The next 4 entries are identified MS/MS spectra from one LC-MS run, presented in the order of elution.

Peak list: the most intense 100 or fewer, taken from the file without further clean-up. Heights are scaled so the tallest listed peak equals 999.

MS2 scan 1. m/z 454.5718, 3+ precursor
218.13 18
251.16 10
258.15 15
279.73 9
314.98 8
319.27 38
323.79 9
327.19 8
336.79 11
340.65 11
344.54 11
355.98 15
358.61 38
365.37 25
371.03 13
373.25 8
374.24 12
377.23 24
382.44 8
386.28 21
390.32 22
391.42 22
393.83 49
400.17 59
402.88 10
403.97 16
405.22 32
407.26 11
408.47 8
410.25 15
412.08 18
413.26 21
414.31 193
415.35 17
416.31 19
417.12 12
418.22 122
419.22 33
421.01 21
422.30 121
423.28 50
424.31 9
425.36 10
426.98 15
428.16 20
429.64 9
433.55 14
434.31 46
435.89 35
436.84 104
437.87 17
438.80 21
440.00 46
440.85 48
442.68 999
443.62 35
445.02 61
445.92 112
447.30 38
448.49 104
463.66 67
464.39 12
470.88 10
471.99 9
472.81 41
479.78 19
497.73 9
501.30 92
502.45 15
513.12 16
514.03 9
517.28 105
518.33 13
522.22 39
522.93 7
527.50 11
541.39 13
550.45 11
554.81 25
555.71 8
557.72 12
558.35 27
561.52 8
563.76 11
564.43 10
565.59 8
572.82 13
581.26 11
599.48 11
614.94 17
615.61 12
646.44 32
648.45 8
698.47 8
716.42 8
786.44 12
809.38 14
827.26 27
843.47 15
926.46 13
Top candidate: RTQDGGTEVVTAK [high]
Molecular formula: C55H96N18O22
Bonds covered: 7 of 12
Protein match: Malate dehydrogenase (KIW84_044187, A0A9D5AQ33)
Protein positions: 271-283
Labelled peaks:
mz,ion
414.31,b8-H2O++
418.22,y4
422.30,y9-H2O++
517.28,y5
448.49,p-H2O+++
501.30,b4
400.17,y4-H2O
472.81,b9++
522.22,b10++
319.27,y3
358.61,b7++
419.22,y4 13C
646.44,y6
558.35,b5
386.28,b3
502.45,b4 13C
518.33,y5 13C

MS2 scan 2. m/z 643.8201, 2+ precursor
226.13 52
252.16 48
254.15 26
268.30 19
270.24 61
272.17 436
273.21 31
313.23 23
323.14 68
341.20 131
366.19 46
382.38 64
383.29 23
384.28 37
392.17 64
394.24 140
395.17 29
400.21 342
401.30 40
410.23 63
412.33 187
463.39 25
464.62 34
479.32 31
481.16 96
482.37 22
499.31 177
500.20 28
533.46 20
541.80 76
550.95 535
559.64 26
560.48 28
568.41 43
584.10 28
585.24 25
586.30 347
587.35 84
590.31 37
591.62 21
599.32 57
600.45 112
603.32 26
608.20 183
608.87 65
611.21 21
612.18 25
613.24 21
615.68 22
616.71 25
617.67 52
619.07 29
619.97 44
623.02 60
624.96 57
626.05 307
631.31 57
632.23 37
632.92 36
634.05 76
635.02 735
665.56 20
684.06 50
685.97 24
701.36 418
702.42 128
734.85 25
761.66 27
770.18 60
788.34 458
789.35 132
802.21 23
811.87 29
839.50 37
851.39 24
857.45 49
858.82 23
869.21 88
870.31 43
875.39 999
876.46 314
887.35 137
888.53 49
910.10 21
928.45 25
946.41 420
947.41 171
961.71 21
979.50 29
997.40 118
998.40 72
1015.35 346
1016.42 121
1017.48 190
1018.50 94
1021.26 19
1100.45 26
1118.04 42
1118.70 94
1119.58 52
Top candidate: APTAASSDSVQPR [high]
Molecular formula: C52H87N17O21
Bonds covered: 10 of 12
Protein match: Aspartate transaminase aat1 (KIW84_020062, A0A9D4Y404)
Protein positions: 2-14
Labelled peaks:
mz,ion
875.39,y8
635.02,p-H2O++
550.95,y11-H2O++
788.34,y7
272.17,y2
946.41,y9
701.36,y6
586.30,y5 or b7
1015.35,b11
400.21,y3
876.46,y8 13C
1017.48,y10
412.33,b5
608.20,y12++
499.31,y4
947.41,y9 13C
394.24,b5-H2O
887.35,b10
789.35,y7 13C
341.20,b4
702.42,y6 13C
1016.42,b11 13C
997.40,b11-H2O
481.16,b6-H2O or y4-H2O
1018.50,y10 13C
1118.70,y11
323.14,b4-H2O
270.24,b3
1119.58,y11 13C
888.53,b10 13C
857.45,y8-H2O
252.16,b3-H2O
401.30,y3 13C
384.28,a5
395.17,b5-H2O 13C
500.20,y4 13C
254.15,y2-H2O
928.45,y9-H2O
313.23,a4

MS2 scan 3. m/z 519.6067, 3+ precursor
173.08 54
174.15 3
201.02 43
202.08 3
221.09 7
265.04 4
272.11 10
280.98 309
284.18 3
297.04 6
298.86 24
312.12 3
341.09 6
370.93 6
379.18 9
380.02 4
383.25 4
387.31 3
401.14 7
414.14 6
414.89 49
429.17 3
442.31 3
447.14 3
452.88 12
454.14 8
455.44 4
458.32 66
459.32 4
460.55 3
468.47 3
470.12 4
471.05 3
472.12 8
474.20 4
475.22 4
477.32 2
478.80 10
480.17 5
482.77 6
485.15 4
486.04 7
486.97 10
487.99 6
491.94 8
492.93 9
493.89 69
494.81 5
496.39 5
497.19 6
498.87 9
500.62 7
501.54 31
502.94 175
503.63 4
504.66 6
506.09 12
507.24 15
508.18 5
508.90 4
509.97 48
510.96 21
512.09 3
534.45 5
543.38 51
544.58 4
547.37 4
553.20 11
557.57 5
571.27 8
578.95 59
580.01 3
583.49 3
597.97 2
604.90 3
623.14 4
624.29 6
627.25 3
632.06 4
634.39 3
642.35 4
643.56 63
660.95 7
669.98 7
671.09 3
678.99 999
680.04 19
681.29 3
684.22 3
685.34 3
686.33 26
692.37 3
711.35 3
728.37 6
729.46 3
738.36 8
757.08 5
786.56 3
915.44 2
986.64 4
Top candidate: TVAEAVASAPDNGKAR [fairly high]
Molecular formula: C64H109N21O24
Bonds covered: 6 of 15
Labelled peaks:
mz,ion
678.99,y14++
493.89,y10++
458.32,y9++
643.56,y13++
578.95,y12++
173.08,a2
414.89,y8++
201.02,b2

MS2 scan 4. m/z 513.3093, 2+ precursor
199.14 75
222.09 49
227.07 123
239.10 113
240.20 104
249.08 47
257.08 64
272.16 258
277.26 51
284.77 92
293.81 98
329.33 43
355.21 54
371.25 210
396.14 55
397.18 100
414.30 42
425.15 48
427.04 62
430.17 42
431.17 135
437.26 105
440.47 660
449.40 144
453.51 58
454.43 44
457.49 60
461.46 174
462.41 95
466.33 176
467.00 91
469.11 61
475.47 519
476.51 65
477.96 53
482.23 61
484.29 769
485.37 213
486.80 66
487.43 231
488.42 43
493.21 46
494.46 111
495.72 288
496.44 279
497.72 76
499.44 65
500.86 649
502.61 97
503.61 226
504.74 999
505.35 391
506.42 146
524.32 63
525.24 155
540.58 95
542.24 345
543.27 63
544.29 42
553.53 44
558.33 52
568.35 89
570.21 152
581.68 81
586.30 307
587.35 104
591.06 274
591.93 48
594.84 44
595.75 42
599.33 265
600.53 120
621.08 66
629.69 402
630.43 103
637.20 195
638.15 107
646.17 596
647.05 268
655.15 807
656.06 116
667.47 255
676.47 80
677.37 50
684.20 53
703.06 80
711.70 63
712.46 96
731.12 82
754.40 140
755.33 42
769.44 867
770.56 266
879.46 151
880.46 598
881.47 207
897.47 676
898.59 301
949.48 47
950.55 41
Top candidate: KQGLDIVPR [high]
Molecular formula: C45H80N14O13
Bonds covered: 7 of 8
Labelled peaks:
mz,ion
504.74,p-H2O++
769.44,y7
484.29,y4
897.47,y8
542.24,b5
898.59,y8 13C
770.56,y7 13C
599.33,y5
272.16,y2
485.37,y4 13C
371.25,y3
525.24,b5-NH3
879.46,y8-H2O
449.40,y8++
754.40,b7
600.53,y5 13C
239.10,b2-H2O
712.46,y6
257.08,b2
543.27,b5 13C
524.32,b5-H2O
755.33,b7 13C

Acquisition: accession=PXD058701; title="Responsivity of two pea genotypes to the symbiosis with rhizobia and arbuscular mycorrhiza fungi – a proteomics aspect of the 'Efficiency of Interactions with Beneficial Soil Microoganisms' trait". The sample derives from Lathyrus oleraceus. Roots ground frozen, phenol extraction with methanol/ammonium acetate precipitation, TCEP/iodoacetamide, trypsin digestion, C18 stage-tip cleanup; label-free nanoLC (PepMap C18) DDA on LTQ-Orbitrap XL. Sample details: strain: k-8274 (cv. Vendevil, highly responsive); material: root; treatment: Rhizobium leguminosarum bv. viciae RCAM 1026 + arbuscular mycorrhizal fungi; time: 4 weeks growth; medium: non-sterile soil. Peptides were generated by digestion with trypsin. Precursor fragmentation: CID. Fragments were measured at unit resolution, so match them within 0.5 m/z.